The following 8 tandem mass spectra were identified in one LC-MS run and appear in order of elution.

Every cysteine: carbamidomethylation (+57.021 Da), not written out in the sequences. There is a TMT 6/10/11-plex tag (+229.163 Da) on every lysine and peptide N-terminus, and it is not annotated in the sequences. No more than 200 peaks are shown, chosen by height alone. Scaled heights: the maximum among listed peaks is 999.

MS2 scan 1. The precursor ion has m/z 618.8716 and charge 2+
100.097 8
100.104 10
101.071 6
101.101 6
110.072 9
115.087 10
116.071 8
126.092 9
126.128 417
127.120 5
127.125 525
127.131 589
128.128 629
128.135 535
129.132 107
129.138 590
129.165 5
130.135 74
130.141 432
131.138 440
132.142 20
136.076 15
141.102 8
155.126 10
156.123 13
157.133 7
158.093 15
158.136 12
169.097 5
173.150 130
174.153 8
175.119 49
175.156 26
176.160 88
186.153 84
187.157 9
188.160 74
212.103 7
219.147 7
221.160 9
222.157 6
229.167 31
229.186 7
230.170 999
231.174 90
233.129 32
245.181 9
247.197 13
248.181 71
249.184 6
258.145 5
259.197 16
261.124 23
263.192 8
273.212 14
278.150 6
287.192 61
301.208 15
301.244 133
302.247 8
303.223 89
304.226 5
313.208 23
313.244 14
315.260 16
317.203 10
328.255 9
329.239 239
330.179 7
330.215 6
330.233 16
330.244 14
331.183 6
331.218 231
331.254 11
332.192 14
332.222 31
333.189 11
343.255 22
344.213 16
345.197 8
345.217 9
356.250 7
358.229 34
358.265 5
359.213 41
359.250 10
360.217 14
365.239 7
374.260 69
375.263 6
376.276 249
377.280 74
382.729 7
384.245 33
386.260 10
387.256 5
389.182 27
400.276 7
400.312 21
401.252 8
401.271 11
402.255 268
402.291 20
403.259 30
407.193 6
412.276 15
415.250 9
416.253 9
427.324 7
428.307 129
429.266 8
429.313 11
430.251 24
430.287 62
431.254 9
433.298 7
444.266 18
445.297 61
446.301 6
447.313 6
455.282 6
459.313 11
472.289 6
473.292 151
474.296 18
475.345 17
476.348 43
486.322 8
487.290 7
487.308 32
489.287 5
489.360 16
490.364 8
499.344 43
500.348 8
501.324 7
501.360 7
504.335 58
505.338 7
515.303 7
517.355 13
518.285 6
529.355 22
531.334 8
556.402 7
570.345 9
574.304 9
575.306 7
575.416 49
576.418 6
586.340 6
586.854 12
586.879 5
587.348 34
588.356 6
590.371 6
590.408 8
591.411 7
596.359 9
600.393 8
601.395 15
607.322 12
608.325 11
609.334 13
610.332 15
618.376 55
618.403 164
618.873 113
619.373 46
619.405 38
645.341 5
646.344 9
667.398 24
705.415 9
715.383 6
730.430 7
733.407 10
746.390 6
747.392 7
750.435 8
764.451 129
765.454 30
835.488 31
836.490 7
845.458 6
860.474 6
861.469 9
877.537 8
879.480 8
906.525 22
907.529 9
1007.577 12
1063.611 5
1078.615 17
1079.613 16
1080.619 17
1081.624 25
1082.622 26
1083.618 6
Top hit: TAAPYQK, probability 99%
Theoretical neutral mass: 1235.7280 Da
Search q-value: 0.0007
Order taken from the database: none
Identified fragments:
imm Q	101.071
reporter	126.128
reporter	127.120
reporter	127.125
reporter	127.131
reporter	128.128
reporter	128.135
reporter	129.132
reporter	129.138
reporter	130.135
reporter	130.141
reporter	131.138
reporter+i	132.142
imm Y	136.076
tag ion	230.170
tag ion+i	231.174
a1	303.223
a1+i	304.226
b1	331.218
b1+i	332.222
y1-H2O	358.265
y1-NH3	359.250
a2	374.260
a2+i	375.263
y1	376.276
y1+i	377.280
y4^2	382.729
b2-H2O	384.245
int PYQ	389.182
b2	402.255
b2+i	403.259
a3	445.297
a3+i	446.301
b3-H2O	455.282
b3	473.292
b3+i	474.296
y2-H2O	486.322
y2-NH3	487.308
y2	504.335
y2+i	505.338
b4	570.345
precursor^2	618.873
precursor^2+i	619.373
y3	667.398
a5	705.415
b5	733.407
y4	764.451
y4+i	765.454
y5	835.488
y5+i	836.490
b6	861.469
y6	906.525
y6+i	907.529

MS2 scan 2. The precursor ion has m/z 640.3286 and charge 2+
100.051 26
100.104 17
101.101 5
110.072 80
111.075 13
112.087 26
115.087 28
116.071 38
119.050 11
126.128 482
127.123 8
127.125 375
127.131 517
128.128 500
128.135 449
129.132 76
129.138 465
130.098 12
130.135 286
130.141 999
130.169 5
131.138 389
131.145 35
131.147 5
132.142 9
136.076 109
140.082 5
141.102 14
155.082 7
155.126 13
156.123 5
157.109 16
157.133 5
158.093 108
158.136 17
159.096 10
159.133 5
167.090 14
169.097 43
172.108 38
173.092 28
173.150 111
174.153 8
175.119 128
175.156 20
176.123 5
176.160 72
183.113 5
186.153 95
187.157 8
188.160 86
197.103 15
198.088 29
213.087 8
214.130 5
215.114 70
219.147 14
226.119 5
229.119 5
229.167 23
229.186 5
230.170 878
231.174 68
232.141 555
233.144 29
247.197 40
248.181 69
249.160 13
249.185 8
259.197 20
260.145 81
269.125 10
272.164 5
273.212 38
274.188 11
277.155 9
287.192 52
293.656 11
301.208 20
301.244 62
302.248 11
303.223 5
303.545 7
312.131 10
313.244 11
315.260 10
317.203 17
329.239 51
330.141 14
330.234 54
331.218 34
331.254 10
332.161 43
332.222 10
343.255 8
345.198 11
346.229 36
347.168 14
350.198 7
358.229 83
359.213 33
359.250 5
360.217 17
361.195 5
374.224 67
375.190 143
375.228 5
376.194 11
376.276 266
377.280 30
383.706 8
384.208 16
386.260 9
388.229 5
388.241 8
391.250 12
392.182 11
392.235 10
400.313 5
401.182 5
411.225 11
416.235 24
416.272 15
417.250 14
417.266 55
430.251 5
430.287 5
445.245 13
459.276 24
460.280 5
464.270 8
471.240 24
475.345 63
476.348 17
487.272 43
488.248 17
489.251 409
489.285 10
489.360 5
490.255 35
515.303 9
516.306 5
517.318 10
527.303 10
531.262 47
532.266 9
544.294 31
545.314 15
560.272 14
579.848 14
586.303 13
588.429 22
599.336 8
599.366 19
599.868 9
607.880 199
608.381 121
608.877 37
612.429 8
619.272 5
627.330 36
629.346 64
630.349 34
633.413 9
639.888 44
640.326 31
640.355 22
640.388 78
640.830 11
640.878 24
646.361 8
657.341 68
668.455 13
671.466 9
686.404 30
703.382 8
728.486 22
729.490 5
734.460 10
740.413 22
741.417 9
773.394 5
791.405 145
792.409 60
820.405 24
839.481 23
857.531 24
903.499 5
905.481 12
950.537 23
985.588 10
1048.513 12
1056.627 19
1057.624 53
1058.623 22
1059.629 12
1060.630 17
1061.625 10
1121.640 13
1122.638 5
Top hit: GSDPAYLDGR, probability 99%
Theoretical neutral mass: 1278.6407 Da
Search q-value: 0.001
Order taken from the database: none
Identified fragments:
imm R-NH3	112.087
reporter	126.128
reporter	127.123
reporter	127.125
reporter	127.131
reporter	128.128
reporter	128.135
reporter	129.132
reporter	129.138
reporter	130.135
reporter	130.141
reporter	131.138
reporter	131.145
reporter	131.147
reporter+i	132.142
imm Y	136.076
y1-H2O	157.109
y1-NH3	158.093
y1-NH3+i	159.096
y1	175.119
y1+i	176.123
y2-H2O	214.130
y2-NH3	215.114
tag ion	230.170
tag ion+i	231.174
y2	232.141
y2+i	233.144
a1	259.197
b1	287.192
y3-NH3	330.141
int PAY	332.161
a2	346.229
y3	347.168
b2	374.224
b2+i	375.228
int YLD	392.182
int PAYL	445.245
b3-H2O	471.240
b3	489.251
b3+i	490.255
int PAYLD	560.272
b4	586.303
a5	629.346
a5+i	630.349
precursor^2	640.326
precursor^2+i	640.830
b5	657.341
y7-H2O	773.394
y7	791.405
a6	792.409
b6	820.405
b8	1048.513

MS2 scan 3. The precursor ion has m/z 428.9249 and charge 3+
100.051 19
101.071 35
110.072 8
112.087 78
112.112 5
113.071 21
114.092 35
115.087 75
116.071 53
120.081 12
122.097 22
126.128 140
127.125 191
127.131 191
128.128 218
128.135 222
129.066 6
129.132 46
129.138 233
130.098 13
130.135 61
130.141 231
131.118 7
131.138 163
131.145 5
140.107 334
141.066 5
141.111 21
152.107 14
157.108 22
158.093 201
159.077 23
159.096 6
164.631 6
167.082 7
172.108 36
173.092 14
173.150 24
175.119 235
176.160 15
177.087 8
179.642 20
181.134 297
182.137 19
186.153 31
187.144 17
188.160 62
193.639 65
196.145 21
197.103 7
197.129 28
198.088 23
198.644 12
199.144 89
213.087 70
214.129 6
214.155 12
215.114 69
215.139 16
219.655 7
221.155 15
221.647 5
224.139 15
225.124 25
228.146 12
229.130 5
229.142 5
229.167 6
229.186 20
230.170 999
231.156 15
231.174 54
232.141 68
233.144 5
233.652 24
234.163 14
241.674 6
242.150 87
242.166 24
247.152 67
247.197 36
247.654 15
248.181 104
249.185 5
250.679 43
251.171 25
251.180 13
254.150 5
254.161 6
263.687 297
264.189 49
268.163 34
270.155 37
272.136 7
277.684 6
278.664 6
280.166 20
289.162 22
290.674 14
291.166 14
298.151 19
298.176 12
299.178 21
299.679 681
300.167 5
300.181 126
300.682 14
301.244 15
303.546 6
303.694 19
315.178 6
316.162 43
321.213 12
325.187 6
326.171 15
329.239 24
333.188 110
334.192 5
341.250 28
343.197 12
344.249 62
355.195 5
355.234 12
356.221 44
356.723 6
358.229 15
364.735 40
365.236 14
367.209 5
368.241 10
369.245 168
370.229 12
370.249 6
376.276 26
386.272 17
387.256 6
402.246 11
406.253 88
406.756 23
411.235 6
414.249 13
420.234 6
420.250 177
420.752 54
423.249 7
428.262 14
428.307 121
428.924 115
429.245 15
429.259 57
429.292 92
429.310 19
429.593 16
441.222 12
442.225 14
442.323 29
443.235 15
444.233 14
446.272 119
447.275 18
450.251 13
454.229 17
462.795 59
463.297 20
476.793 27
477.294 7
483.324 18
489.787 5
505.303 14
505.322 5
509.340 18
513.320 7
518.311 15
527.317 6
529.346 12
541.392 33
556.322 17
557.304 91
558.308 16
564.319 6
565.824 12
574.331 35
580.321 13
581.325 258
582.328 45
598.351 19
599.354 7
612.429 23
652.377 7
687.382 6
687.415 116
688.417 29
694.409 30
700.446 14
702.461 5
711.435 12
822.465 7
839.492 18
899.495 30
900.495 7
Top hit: RPDLQLTGR, probability 99%
Theoretical neutral mass: 1283.7513 Da
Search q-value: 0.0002
Order taken from the database: none
Identified fragments:
imm Q	101.071
imm R-NH3	112.087
reporter	126.128
reporter	127.125
reporter	127.131
reporter	128.128
reporter	128.135
reporter	129.132
reporter	129.138
reporter	130.135
reporter	130.141
reporter	131.138
reporter	131.145
y1-H2O	157.108
y1-NH3	158.093
y1-NH3+i	159.096
y1	175.119
b1^2	193.639
y2-H2O	214.129
y2-NH3	215.114
tag ion	230.170
tag ion+i	231.174
y2	232.141
y2+i	233.144
b2-NH3^2	233.652
b2^2	242.166
y5-H2O^2	278.664
b3-H2O^2	290.674
b3-NH3^2	291.166
b3^2	299.679
b3^2+i	300.181
b3^2+2i	300.682
y3-H2O	315.178
y3-NH3	316.162
int QLT-H2O	325.187
int PDL	326.171
y3	333.188
y3+i	334.192
int QLT	343.197
int LQL	355.234
b4^2	356.221
b4^2+i	356.723
b1	386.272
b5^2	420.250
b5^2+i	420.752
precursor-NH3^3	423.249
y4-H2O	428.262
precursor^3	428.924
precursor^3+i	429.259
precursor^3+2i	429.593
y4	446.272
y4+i	447.275
y8^2	450.251
int PDLQ	454.229
b6^2	476.793
b6^2+i	477.294
b2	483.324
b7-H2O^2	518.311
b7^2	527.317
y5-H2O	556.322
y5-NH3	557.304
y5-NH3+i	558.308
y5	574.331
b3-NH3	581.325
b3-NH3+i	582.328
b3	598.351
b3+i	599.354
y6	687.415
y6+i	688.417
b4-NH3	694.409
b4	711.435
b5-NH3	822.465
b5	839.492
y8	899.495
y8+i	900.495

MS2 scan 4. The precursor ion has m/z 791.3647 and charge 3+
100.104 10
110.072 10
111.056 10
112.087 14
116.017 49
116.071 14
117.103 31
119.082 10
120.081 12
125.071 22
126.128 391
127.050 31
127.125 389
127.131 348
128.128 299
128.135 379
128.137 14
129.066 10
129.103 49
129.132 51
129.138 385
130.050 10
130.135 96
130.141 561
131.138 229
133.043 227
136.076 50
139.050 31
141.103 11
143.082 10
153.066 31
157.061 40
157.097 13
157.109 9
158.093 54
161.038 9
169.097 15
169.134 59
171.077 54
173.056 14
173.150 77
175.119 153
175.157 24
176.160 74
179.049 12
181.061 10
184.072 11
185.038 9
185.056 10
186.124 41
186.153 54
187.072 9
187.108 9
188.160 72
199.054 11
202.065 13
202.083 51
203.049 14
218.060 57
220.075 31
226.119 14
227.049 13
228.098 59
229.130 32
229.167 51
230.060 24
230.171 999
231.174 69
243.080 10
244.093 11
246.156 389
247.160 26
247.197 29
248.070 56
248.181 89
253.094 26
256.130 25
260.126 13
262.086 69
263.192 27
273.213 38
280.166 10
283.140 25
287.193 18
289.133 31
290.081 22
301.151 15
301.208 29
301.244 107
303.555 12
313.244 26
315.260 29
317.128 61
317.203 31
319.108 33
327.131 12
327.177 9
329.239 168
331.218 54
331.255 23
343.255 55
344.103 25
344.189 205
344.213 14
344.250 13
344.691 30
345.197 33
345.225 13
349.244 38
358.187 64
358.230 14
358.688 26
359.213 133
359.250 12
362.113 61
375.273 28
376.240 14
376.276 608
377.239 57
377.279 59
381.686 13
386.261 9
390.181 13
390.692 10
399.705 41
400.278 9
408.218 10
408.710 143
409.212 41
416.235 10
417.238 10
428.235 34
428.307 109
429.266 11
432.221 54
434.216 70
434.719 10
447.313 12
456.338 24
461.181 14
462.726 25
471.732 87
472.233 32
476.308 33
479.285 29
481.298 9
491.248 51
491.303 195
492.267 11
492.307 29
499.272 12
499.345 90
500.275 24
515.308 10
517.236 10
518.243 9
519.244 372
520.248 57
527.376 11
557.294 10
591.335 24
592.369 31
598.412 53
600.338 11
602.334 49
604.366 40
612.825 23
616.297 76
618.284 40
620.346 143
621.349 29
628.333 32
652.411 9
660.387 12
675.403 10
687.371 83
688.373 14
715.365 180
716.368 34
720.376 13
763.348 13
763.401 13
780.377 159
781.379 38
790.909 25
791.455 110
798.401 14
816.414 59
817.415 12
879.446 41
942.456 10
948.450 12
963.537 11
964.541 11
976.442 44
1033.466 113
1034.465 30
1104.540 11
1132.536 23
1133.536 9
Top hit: ECPVTCGVCSNVCEDK, probability 99%
Theoretical neutral mass: 2371.0682 Da
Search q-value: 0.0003
Order taken from the database: C9-N11
Identified fragments:
reporter	126.128
reporter	127.125
reporter	127.131
reporter	128.128
reporter	128.135
reporter	128.137
reporter	129.132
reporter	129.138
reporter	130.135
reporter	130.141
reporter	131.138
imm C(cam)	133.043
tag ion	230.171
tag ion+i	231.174
y2^2	246.156
int SNV-H2O	283.140
int SNV	301.151
int CGV	317.128
int TCG	319.108
a1	331.218
int CSN-H2O	344.103
b1	359.213
y1-NH3	359.250
int CSN	362.113
y1	376.276
y1+i	377.279
y4-H2O^2	381.686
y4^2	390.692
int VCSN	461.181
a2	491.248
y2	491.303
y2+i	492.307
b2	519.244
b2+i	520.248
y3-H2O	602.334
b3	616.297
y3	620.346
y3+i	621.349
a4	687.371
a4+i	688.373
b4	715.365
b4+i	716.368
y4-NH3	763.348
y4	780.377
y4+i	781.379
b5-H2O	798.401
b5	816.414
b5+i	817.415
y5	879.446
a6	948.450
b6	976.442
b7	1033.466
b7+i	1034.465
a8	1104.540
b8	1132.536
b8+i	1133.536

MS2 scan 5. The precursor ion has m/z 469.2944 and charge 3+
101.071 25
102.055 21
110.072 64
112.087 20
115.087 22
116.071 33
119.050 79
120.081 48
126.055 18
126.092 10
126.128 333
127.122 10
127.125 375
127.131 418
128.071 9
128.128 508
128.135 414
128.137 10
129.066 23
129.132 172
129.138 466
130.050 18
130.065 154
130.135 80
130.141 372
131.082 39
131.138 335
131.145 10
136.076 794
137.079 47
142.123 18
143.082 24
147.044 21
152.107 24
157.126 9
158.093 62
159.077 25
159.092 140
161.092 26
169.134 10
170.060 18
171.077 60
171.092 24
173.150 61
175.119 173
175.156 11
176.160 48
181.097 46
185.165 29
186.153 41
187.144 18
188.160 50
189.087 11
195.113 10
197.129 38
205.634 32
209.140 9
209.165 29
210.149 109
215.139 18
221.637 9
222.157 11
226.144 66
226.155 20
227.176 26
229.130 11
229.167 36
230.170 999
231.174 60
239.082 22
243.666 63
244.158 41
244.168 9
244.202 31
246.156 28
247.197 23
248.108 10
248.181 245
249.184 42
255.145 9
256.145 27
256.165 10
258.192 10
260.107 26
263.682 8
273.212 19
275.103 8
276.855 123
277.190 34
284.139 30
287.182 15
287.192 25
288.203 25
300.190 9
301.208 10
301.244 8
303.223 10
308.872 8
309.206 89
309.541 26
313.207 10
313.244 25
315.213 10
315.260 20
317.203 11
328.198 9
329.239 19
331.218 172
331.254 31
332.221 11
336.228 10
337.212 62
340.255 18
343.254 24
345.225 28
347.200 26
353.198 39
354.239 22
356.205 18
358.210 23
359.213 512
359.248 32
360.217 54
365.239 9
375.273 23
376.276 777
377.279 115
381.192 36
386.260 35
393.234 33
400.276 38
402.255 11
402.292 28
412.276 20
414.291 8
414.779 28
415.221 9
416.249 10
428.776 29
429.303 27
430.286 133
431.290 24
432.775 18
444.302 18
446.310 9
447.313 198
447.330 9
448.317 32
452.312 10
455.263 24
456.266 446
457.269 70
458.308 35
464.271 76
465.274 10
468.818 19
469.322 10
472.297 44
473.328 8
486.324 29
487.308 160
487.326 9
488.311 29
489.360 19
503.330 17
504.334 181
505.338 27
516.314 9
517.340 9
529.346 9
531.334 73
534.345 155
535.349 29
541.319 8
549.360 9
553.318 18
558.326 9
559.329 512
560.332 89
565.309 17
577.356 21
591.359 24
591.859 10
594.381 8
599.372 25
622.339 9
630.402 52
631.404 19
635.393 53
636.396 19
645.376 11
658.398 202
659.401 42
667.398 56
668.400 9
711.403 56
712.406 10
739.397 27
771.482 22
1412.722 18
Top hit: TVEVLTSAK, probability 99%
Theoretical neutral mass: 1404.8594 Da
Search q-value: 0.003
Order taken from the database: none
Identified fragments:
imm E	102.055
reporter	126.128
reporter	127.122
reporter	127.125
reporter	127.131
reporter	128.128
reporter	128.135
reporter	128.137
reporter	129.132
reporter	129.138
reporter	130.135
reporter	130.141
reporter	131.138
reporter	131.145
tag ion	230.170
tag ion+i	231.174
a1	303.223
b1	331.218
b1+i	332.221
y1-NH3	359.248
y1	376.276
y1+i	377.279
a2	402.292
b2-H2O	412.276
y2-H2O	429.303
b2	430.286
b2+i	431.290
y2	447.313
y2+i	448.317
a3	531.334
y3	534.345
y3+i	535.349
b3-H2O	541.319
b3	559.329
b3+i	560.332
a4	630.402
a4+i	631.404
y4	635.393
y4+i	636.396
b4	658.398
b4+i	659.401
b5	771.482

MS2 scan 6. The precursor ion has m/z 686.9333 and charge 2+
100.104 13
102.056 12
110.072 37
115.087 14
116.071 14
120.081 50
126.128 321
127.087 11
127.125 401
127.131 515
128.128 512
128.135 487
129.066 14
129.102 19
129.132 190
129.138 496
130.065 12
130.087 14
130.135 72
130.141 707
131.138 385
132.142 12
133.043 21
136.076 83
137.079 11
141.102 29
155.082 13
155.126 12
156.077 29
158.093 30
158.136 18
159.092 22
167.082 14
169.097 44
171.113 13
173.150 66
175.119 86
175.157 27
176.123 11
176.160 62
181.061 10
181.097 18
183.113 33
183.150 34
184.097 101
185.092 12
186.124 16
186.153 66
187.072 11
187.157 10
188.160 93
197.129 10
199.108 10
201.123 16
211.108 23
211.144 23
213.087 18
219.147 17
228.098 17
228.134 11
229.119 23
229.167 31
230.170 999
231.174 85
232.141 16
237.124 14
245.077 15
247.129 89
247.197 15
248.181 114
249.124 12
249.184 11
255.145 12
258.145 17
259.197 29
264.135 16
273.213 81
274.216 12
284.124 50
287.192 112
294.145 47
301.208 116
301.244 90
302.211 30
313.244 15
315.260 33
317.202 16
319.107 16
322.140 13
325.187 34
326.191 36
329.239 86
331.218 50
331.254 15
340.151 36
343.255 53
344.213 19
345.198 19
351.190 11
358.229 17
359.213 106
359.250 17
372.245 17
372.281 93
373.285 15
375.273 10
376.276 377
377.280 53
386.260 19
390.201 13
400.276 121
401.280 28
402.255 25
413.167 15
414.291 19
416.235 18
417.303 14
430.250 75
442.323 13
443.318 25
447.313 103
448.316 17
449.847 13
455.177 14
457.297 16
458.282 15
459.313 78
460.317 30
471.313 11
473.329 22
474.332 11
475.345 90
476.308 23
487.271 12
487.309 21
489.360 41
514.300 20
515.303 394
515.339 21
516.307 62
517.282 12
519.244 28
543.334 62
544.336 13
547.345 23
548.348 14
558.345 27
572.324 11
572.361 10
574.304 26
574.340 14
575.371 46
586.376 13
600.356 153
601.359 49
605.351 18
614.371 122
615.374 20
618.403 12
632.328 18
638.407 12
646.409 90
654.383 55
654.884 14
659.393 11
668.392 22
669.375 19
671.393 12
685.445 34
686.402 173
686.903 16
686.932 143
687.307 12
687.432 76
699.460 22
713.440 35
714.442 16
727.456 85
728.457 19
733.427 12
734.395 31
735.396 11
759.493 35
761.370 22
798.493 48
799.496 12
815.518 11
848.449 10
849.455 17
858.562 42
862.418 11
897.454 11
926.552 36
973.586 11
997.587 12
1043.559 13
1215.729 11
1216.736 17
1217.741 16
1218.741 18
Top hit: GLDVLAQAK, probability 99%
Theoretical neutral mass: 1371.8491 Da
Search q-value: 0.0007
Order taken from the database: none
Identified fragments:
reporter	126.128
reporter	127.125
reporter	127.131
reporter	128.128
reporter	128.135
reporter	129.132
reporter	129.138
reporter	130.135
reporter	130.141
reporter	131.138
reporter+i	132.142
tag ion	230.170
tag ion+i	231.174
a1	259.197
b1	287.192
y1-NH3	359.250
a2	372.281
a2+i	373.285
y1	376.276
y1+i	377.280
b2	400.276
b2+i	401.280
y2	447.313
y2+i	448.316
a3	487.309
b3	515.303
b3+i	516.307
y3-NH3	558.345
y3	575.371
a4	586.376
b4	614.371
b4+i	615.374
y4	646.409
precursor^2	686.932
precursor^2+i	687.432
a5	699.460
b5	727.456
b5+i	728.457
y5	759.493
b6	798.493
b6+i	799.496
y6	858.562
b7	926.552
y7	973.586
b8	997.587

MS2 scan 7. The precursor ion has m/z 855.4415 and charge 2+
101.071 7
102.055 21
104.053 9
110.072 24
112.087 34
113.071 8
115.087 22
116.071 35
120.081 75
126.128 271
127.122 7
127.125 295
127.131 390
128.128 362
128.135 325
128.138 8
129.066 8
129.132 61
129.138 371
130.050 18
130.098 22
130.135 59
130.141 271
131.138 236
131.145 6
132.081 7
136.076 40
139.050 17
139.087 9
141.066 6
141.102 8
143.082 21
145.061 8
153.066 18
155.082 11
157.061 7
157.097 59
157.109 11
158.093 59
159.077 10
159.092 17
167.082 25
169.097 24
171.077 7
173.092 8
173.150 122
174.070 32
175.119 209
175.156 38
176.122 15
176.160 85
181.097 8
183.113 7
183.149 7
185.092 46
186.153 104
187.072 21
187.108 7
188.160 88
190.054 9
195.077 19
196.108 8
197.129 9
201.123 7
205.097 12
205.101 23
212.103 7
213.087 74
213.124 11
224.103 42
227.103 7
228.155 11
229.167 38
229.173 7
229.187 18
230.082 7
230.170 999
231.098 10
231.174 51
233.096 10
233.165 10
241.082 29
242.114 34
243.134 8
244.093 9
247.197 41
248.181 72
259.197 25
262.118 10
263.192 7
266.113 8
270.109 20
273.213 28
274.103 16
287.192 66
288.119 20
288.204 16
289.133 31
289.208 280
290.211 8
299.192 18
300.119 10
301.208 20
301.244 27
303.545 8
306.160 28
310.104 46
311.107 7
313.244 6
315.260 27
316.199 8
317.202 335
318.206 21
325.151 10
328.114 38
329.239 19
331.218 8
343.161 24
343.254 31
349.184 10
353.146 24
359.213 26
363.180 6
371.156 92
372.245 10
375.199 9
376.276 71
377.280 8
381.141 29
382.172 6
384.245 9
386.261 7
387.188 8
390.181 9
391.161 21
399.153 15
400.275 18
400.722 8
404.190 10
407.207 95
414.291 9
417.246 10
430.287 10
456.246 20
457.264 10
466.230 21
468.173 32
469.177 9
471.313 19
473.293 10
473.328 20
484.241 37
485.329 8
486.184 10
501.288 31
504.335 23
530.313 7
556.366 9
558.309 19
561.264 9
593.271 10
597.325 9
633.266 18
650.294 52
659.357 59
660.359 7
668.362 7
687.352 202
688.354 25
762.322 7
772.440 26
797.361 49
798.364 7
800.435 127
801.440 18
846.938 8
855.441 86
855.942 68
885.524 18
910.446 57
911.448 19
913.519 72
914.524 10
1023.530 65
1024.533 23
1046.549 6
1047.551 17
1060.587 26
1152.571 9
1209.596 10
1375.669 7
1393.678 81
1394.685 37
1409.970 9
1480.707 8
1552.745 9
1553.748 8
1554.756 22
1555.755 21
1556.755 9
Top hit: SPSGEIIFGGETMR, probability 99%
Theoretical neutral mass: 1708.8657 Da
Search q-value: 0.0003
Order taken from the database: P2-S3, G10-E11
Identified fragments:
imm E	102.055
imm M	104.053
imm R-NH3	112.087
imm F	120.081
reporter	126.128
reporter	127.122
reporter	127.125
reporter	127.131
reporter	128.128
reporter	128.135
reporter	128.138
reporter	129.132
reporter	129.138
reporter	130.135
reporter	130.141
reporter	131.138
reporter	131.145
y1-H2O	157.109
y1-NH3	158.093
y1	175.119
y1+i	176.122
int PSG-H2O	224.103
tag ion	230.170
tag ion+i	231.174
int PSG	242.114
int GGE	244.093
int FGG	262.118
int GET-H2O	270.109
int SGE	274.103
int GET	288.119
y2-NH3	289.133
a1	289.208
a1+i	290.211
y2	306.160
b1	317.202
b1+i	318.206
int PSGE	371.156
a2	386.261
int SGEI	387.188
y3-NH3	390.181
int FGGE	391.161
y3	407.207
a3	473.293
int PSGEI	484.241
b3	501.288
a4	530.313
b4	558.309
y5	593.271
int PSGEII	597.325
y6-NH3	633.266
y6	650.294
a5	659.357
a5+i	660.359
b5	687.352
b5+i	688.354
a6	772.440
y7	797.361
y7+i	798.364
b6	800.435
b6+i	801.440
precursor^2	855.441
precursor^2+i	855.942
a7	885.524
y8	910.446
y8+i	911.448
b7	913.519
b7+i	914.524
y9	1023.530
y9+i	1024.533
b8	1060.587
y10	1152.571
y11	1209.596
y13-H2O	1375.669
y13	1393.678
y13+i	1394.685

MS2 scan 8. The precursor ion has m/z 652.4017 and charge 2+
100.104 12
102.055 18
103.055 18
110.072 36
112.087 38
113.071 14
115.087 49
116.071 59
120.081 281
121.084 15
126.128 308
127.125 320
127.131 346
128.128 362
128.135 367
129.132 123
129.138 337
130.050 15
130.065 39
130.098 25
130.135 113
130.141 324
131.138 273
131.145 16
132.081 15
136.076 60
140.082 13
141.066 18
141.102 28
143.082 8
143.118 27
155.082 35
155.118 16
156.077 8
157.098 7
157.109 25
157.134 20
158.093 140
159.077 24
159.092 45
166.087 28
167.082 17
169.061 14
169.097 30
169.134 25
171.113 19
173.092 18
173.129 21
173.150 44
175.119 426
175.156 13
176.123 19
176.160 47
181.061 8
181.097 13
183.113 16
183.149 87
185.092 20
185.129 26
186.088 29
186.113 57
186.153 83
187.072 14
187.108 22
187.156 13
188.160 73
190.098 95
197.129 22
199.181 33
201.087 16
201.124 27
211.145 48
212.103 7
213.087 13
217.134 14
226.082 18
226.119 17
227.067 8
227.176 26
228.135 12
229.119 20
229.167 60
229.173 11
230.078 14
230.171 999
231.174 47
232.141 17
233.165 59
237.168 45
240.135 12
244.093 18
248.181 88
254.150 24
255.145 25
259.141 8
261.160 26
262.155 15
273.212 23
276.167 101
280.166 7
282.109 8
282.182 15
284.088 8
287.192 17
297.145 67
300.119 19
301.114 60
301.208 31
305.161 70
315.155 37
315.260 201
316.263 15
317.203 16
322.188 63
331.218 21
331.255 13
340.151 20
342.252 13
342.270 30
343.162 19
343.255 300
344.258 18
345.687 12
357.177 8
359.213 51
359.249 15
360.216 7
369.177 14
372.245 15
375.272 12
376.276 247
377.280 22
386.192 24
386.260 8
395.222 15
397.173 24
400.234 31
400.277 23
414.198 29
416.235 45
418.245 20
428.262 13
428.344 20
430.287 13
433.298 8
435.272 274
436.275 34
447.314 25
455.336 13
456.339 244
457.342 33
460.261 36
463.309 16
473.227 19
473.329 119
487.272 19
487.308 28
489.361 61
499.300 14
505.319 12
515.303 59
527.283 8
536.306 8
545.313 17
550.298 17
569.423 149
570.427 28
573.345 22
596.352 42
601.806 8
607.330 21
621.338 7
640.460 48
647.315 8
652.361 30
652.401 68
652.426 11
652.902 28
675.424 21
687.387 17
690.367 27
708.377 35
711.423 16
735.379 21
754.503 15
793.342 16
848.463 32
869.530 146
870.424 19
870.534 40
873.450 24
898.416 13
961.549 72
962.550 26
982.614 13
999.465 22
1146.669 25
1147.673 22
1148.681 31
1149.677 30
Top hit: ILIANDLFR, probability 99%
Theoretical neutral mass: 1302.7863 Da
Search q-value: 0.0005
Order taken from the database: none
Identified fragments:
imm R-NH3	112.087
imm F	120.081
imm F+i	121.084
reporter	126.128
reporter	127.125
reporter	127.131
reporter	128.128
reporter	128.135
reporter	129.132
reporter	129.138
reporter	130.135
reporter	130.141
reporter	131.138
reporter	131.145
y1-H2O	157.109
y1-NH3	158.093
y1	175.119
y1+i	176.123
tag ion	230.171
tag ion+i	231.174
int AND	301.114
y2-NH3	305.161
a1	315.260
a1+i	316.263
y2	322.188
int NDL	343.162
b1	343.255
b1+i	344.258
int IAND	414.198
y3-NH3	418.245
a2	428.344
y3	435.272
y3+i	436.275
b2	456.339
b2+i	457.342
y4	550.298
b3	569.423
b3+i	570.427
b4	640.460
y5-NH3	647.315
precursor^2	652.401
precursor^2+i	652.902
y6	735.379
b5	754.503
y7	848.463
b6	869.530
b6+i	870.534
y8	961.549
y8+i	962.550
b7	982.614

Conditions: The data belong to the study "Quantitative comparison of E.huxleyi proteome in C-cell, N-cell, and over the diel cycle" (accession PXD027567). The sample comes from Emiliania huxleyi. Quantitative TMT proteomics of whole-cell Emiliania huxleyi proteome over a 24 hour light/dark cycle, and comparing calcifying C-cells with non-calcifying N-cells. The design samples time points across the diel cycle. The proteins underwent trypsin digestion. Recorded with HCD fragmentation (instrument: Q Exactive HF).